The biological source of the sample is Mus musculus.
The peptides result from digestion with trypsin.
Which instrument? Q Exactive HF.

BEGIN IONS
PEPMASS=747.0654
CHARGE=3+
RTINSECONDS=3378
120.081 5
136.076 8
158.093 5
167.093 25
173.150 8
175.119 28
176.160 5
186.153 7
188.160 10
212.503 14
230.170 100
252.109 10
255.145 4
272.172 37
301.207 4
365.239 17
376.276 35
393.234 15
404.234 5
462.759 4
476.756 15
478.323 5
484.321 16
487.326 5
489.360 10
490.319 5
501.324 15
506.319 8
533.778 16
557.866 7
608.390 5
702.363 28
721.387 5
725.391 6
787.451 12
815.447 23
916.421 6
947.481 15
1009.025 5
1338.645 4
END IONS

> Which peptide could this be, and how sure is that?
[+229.1629]-SSPSNIHNILPEC[+57.0215]ANK[+229.1629] (confident)

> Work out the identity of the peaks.
- 376.276: y(1)
- 490.319: y(2)
- 721.387: y(4)
- 947.481: y(6)
- 404.234: b(2)
- 702.363: b(5)
- 815.447: b(6)
- 476.756: b(7)^2
- 533.778: b(8)^2
- 787.451: a(6)
- 230.170: tag ion

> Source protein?
Ras GTPase-activating-like protein IQGAP2 (Iqgap2, Q3UQ44), residues 563 to 578.

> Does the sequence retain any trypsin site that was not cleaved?
Zero.

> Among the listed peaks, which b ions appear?
b2, b5, b6, b7 and b8.

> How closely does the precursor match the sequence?
Calculated m/z: 747.0684; error: -4.0 ppm.